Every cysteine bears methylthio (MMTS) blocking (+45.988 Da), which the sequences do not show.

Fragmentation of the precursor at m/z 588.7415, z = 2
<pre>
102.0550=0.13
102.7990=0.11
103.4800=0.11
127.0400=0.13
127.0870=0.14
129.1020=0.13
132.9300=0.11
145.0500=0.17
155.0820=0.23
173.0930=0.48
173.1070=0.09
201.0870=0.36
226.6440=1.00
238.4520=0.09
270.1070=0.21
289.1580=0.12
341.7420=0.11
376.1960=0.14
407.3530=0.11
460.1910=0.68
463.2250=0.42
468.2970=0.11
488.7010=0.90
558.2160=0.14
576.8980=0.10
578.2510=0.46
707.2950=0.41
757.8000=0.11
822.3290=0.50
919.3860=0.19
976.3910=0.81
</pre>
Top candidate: AEGPDEDSSNR
Match probability: 99%
Mods: none
Calculated mass: 1175.4691 Da
Error: -0.5 ppm
Intensity explained: 70%
Bonds covered: 8 of 10
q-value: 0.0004
Protein match: Protein disulfide-isomerase A4 (PDIA4, P13667)
Organism: Homo sapiens
Termini: one end was not made by the enzyme
Order not fixed by the main ion series: A1-E2, N10-R11
Marked peaks: 289.1580 y2 | 376.1960 y3 | 463.2250 y4 | 578.2510 y5 | 707.2950 y6 | 822.3290 y7 | 919.3860 y8 | 460.1910 y8 2+ | 976.3910 y9 | 488.7010 y9 2+ | 201.0870 b2 | 173.0930 a2 | 127.0870 internal-GP-CO | 155.0820 internal-GP | 270.1070 internal-GPD | 102.0550 immonium E

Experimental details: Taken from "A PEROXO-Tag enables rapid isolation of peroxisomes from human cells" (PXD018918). This one is from Homo sapiens. Experimental condition: strain: HEK293T; material: peroxisome immunoprecipitate; extract: anti-HA immunoprecipitation (PEROXO-IP); pool: Control-PEROXO and HA-PEROXO cells combined, high pH fractionated. Cleavage enzyme: trypsin. These spectra were measured on Q Exactive HF-X.